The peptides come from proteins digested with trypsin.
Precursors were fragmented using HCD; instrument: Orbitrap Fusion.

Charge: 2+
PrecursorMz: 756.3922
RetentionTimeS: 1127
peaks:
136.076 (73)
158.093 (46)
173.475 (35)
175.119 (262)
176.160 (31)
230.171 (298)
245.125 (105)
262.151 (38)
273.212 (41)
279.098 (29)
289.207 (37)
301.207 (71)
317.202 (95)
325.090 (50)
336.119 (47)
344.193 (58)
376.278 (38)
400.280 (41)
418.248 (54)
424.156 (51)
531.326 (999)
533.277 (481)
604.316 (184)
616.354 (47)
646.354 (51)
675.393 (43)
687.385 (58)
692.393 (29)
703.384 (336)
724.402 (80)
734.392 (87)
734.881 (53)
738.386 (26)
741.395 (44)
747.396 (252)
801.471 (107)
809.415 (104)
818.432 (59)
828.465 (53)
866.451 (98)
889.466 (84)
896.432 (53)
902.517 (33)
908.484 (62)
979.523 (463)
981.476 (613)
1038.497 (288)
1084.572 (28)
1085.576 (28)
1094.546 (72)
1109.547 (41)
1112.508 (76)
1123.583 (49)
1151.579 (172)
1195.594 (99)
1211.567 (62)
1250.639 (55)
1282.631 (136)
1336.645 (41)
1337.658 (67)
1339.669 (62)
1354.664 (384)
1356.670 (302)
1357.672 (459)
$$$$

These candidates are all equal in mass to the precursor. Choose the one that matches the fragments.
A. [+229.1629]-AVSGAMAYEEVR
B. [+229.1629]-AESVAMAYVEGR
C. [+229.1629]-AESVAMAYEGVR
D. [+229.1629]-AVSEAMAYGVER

D = [+229.1629]-AVSEAMAYGVER.

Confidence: very high
Fragment matches:
175.119  y1
896.432  y8
1112.508  y10
1211.567  y11
301.207  b1
400.280  b2
616.354  b4
687.385  b5
818.432  b6
889.466  b7
1109.547  b9
1337.658  b11
158.093  y1-NH3
273.212  a1
747.396  prec-H2O^2
136.076  Imm-Y
230.171  tag ion
Likely interfering peptide: [+229.1629]-STDAVYDGLVSR [z=2] - y2 262.151, b2 418.248, y5 531.326, b3 533.277, b4 604.316, y6 646.354, b5 703.384, y7 809.415, b6 866.451, y8 908.484, y9 979.523, b7 981.476, b8 1038.497, y10 1094.546, b9 1151.579, y11 1195.594